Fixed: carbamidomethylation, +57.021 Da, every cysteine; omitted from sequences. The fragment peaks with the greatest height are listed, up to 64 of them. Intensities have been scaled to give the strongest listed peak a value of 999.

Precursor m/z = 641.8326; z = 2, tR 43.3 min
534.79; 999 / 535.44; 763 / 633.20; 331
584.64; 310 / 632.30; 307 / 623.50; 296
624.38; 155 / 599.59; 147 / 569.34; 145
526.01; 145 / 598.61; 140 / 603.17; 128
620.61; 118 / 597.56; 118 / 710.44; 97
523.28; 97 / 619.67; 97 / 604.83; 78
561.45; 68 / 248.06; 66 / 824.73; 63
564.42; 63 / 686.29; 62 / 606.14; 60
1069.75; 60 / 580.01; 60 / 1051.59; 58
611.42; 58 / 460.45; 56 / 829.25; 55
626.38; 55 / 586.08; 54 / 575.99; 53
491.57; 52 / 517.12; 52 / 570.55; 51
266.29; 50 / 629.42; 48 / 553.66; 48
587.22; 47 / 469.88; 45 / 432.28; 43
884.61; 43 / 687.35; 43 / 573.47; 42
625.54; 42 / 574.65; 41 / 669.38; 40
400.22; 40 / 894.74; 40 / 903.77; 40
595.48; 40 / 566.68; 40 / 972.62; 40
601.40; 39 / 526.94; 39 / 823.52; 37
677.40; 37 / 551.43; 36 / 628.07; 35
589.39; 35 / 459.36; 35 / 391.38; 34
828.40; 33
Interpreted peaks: 460.45 = y4; 597.56 = y5; 710.44 = y6; 534.79 = y9 2+; 584.64 = y10 2+; 573.47 = b5; 686.29 = b6; 823.52 = b7; 1051.59 = y9-NH3; 526.01 = y9-H2O 2+; 669.38 = b6-NH3; 633.20 = prec-H2O 2+
Candidate peptides:
1) DVPNFIHSTPR (fairly confident, 95%)
Mods: none | Chemical formula: C57H87N17O17 | Calculated monoisotopic mass: 1281.6466 Da | Mass error: +3.2 ppm | Explained intensity: 35% | Bonds covered: 5 of 10 | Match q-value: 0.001 | Protein: Chaotic nuclear migration protein 67 (CNM67, P53865) | Residues: 113-123 | Measured neutral mass: 1281.651 Da | Order not shown by the fragments: P3-F5, S8-R11

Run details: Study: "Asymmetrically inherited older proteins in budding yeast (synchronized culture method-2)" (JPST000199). The material is from Saccharomyces cerevisiae. Sample conditions: run type: fraction series; material: daughter cells; time: one synchronized cell cycle from virgin G1 cells; fraction: 15. The protease used was trypsin. Instrument of acquisition: LTQ Orbitrap. MS2 resolution: low (0.5 m/z tolerance).